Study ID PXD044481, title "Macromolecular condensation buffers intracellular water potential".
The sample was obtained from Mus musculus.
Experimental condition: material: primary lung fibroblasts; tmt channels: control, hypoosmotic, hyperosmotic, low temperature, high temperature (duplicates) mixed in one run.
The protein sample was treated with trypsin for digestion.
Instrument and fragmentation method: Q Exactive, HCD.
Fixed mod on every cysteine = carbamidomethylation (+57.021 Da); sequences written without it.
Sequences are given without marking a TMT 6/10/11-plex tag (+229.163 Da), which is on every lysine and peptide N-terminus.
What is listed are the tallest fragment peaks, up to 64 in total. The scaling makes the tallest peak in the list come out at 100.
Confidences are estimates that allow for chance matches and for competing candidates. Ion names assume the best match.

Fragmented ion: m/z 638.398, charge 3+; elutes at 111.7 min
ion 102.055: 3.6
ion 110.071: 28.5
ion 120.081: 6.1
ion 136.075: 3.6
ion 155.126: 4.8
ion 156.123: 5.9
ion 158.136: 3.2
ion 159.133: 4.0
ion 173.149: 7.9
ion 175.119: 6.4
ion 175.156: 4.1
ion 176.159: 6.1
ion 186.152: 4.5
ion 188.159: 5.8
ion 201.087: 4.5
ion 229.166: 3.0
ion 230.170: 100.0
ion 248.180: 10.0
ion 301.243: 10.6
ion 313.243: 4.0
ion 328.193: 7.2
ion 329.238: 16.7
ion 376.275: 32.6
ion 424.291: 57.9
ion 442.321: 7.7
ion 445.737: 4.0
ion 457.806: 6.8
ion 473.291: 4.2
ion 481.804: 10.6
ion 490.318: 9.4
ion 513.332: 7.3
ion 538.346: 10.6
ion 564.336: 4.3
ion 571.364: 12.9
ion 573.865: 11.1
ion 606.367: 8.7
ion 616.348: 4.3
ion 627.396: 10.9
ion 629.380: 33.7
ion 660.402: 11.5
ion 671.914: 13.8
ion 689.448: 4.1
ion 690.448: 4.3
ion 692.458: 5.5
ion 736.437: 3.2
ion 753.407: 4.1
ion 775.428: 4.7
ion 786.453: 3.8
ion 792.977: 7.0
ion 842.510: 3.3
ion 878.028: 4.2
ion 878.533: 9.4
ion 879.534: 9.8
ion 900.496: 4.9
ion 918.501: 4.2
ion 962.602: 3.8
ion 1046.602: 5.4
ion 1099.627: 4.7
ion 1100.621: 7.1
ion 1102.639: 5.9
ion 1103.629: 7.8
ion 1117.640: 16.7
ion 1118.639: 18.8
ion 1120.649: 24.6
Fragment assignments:
y1 +K: 376.275
y2 +H: 513.332
y3 +F: 660.402
y4 +D: 775.428
y7²⁺ +PLK: 671.914
y8²⁺ +E: 736.437
y9²⁺ +I: 792.977
b1 +V: 329.238
b2 +I: 442.321
b3 +E: 571.364
b7²⁺: 627.396
a1: 301.243
immonium E: 102.055
immonium H: 110.071
immonium F: 120.081
tag ion: 230.170
Peptide: VIEPLKDFHK, 99%
Share of listed intensity explained: 41% | Bond coverage: 7 of 9 | Taxon: Mus musculus | Neutral mass: 1912.172 Da | Order taken from the database: P4-K6